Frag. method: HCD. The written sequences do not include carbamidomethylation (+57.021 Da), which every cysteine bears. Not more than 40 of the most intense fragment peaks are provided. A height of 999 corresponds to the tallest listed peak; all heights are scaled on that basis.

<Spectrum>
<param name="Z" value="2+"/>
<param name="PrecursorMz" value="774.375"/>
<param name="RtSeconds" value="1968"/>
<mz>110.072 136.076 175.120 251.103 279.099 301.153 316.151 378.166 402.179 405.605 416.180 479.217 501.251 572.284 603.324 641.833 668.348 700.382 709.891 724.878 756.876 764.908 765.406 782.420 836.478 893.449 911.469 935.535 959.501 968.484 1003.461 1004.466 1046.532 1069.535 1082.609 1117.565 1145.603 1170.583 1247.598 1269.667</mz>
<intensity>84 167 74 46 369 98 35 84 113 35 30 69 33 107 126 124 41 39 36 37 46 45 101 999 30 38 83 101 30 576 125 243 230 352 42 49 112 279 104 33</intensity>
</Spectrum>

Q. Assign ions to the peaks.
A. 301.153: y3 +PQG; 416.180: y4 +D; 572.284: y5 +R; 782.420: y7 +PI; 911.469: y8 +E; 968.484: y9 +G; 1069.535: y10 +T; 1170.583: y11 +T; 279.099: b2 +YD; 378.166: b3 +V; 479.217: b4 +T; 1247.598: b11; 893.449: y8-18; 251.103: a2; 316.151: internal DVT; 136.076: immonium Y

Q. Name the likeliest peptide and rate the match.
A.
  YDVTTGEPIRDPQG 0.99

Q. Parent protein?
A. Long-chain fatty acid transport protein 3 (SLC27A3, Q5K4L6), residues 462 to 475.